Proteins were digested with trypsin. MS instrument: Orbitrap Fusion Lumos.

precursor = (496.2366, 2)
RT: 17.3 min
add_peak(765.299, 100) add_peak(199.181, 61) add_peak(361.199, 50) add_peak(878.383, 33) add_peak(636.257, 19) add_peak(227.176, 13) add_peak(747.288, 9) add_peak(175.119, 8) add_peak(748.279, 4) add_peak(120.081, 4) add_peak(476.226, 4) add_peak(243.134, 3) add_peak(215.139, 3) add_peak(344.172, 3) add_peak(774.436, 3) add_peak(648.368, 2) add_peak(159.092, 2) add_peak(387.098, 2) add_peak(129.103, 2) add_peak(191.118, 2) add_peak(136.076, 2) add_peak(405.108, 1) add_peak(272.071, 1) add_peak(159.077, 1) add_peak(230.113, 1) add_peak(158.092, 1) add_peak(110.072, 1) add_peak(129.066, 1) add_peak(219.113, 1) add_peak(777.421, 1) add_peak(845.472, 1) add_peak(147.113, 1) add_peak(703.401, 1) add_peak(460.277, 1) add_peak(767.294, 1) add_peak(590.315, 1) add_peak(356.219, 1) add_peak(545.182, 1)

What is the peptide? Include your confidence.
IIEC[+57.0215]DWR (confidence 99%)

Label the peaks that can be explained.
765.299 y5, 199.181 a2, 361.199 y2, 878.383 y6, 636.257 y4, 227.176 b2, 747.288 y5-H2O, 175.119 y1, 748.279 y5-NH3, 476.226 y3, 243.134 internal IE, 215.139 internal IE-CO, 344.172 y2-NH3, 159.092 W immonium, 387.098 internal EC[+57.0215]D-H2O, 405.108 internal EC[+57.0215]D, 158.092 y1-NH3, 356.219 b3
Further peaks fit a co-eluting peptide: FAALESAGVK, charge 2, m/z 496.77; its peaks: 147.113 y1, 219.113 b2, 590.315 y6, 703.401 y7, 774.436 y8, 845.472 y9